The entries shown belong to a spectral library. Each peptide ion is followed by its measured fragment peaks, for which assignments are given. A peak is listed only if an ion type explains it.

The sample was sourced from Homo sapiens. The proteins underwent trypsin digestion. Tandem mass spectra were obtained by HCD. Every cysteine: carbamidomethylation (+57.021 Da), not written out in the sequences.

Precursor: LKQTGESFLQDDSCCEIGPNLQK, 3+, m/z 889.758
101.072 <7%> (immonium Q) / 120.082 <8%> (immonium F) / 129.103 <29%> (y1-H2O) /
130.087 <6%> (y1-NH3) / 133.044 <8%> (immonium C(cam)) / 147.114 <11%> (y1) /
242.151 <6%> (int LQ) / 242.188 <7%> (b2) / 257.163 <6%> (y2-H2O) /
258.146 <7%> (y2-NH3) / 275.173 <12%> (y2) / 290.081 <8%> (int CE) /
370.248 <7%> (b3) / 388.260 <7%> (y3) / 471.298 <5%> (b4) /
599.357 <28%> (y5) / 639.351 <9%> (b6-H2O) / 640.345 <5%> (b6-NH3) /
656.377 <100%> (y6) / 744.388 <5%> (b7) / 769.462 <29%> (y7) /
874.441 <5%> (b8-NH3) / 891.460 <38%> (b8) / 898.503 <16%> (y8) /
1004.541 <16%> (b9) / 1058.531 <19%> (y9) / 1132.609 <6%> (b10) /
1218.575 <10%> (y10) / 1247.620 <5%> (b11) / 1305.598 <7%> (y11) /
1362.646 <6%> (b12) / 1420.614 <4%> (y12) / 1535.664 <10%> (y13) /
1536.659 <11%> (y13 iso1)
Probability: 99%

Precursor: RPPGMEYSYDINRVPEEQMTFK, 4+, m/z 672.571
120.081 <8%> (immonium F) / 129.103 <10%> (y1-H2O) / 136.076 <100%> (immonium Y) /
147.113 <11%> (y1) / 223.108 <23%> (int YS-CO) / 251.103 <12%> (int YS) /
254.161 <8%> (b2) / 294.181 <20%> (y2) / 334.663 <9%> (b6²⁺) /
366.130 <8%> (int SYD) / 395.230 <14%> (y3) / 408.236 <23%> (b4) /
416.195 <13%> (b7²⁺) / 450.705 <10%> (b8-H2O²⁺) / 459.711 <18%> (b8²⁺) /
484.205 <7%> (int PEEQ) / 499.263 <9%> (int DINR) / 505.237 <8%> (y8²⁺) /
511.282 <14%> (a5) / 526.273 <10%> (y4) / 539.277 <32%> (b5) /
640.324 <23%> (a6) / 668.319 <93%> (b6) / 689.844 <27%> (y11²⁺) /
746.386 <41%> (y12²⁺) / 783.370 <10%> (y6) / 790.371 <9%> (b13²⁺) /
795.390 <9%> (y13-NH3²⁺) / 803.388 <13%> (a7) / 803.898 <76%> (y13²⁺) /
831.377 <31%> (b7) / 885.430 <46%> (y14²⁺) / 890.421 <10%> (a8) /
900.401 <26%> (b8-H2O) / 918.414 <30%> (b8) / 928.947 <37%> (y15²⁺) /
1009.467 <30%> (y8) / 1196.505 <7%> (b10)
Probability: 99%

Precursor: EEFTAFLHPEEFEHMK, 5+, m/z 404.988
110.072 <48%> (immonium H) / 120.081 <100%> (immonium F) / 129.103 <7%> (y1-H2O) /
147.113 <8%> (y1) / 199.109 <8%> (int PE-CO) / 223.156 <7%> (int LH-CO) /
227.103 <9%> (int PE) / 251.151 <27%> (int LH) / 278.154 <10%> (y2) /
349.493 <35%> (y8³⁺) / 356.146 <7%> (int PEE) / 395.180 <11%> (y9³⁺) /
415.215 <11%> (y3) / 432.874 <10%> (y10³⁺) / 466.204 <6%> (y7-H2O²⁺) /
481.898 <12%> (y11³⁺) / 523.736 <45%> (y8²⁺) / 544.257 <7%> (y4) /
583.261 <8%> (y9-H2O²⁺) / 592.266 <12%> (y9²⁺) / 691.324 <11%> (y5) /
820.369 <12%> (y6) / 949.406 <10%> (y7) / 1046.464 <16%> (y8)
Probability: 99%

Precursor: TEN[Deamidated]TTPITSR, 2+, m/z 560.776
175.119 <5%> (y1) / 203.102 <53%> (a2) / 213.087 <2%> (b2-H2O) /
217.082 <6%> (int N[Deamidated]T) / 227.066 <3%> (int EN[Deamidated]-H2O) / 231.097 <33%> (b2) /
245.077 <4%> (int EN[Deamidated]) / 262.151 <3%> (y2) / 287.170 <4%> (y5²⁺) /
312.191 <2%> (int TPI) / 328.114 <8%> (b3-H2O) / 346.124 <11%> (b3) /
346.170 <3%> (y3-NH3) / 363.197 <9%> (y3) / 447.171 <3%> (b4) /
476.283 <3%> (y4) / 530.209 <3%> (b5-H2O) / 555.324 <3%> (y5-H2O) /
556.309 <5%> (y5-NH3) / 573.335 <100%> (y5) / 674.382 <19%> (y6) /
757.420 <3%> (y7-H2O) / 775.430 <29%> (y7) / 872.446 <6%> (y8-H2O) /
890.457 <50%> (y8)
Probability: 99%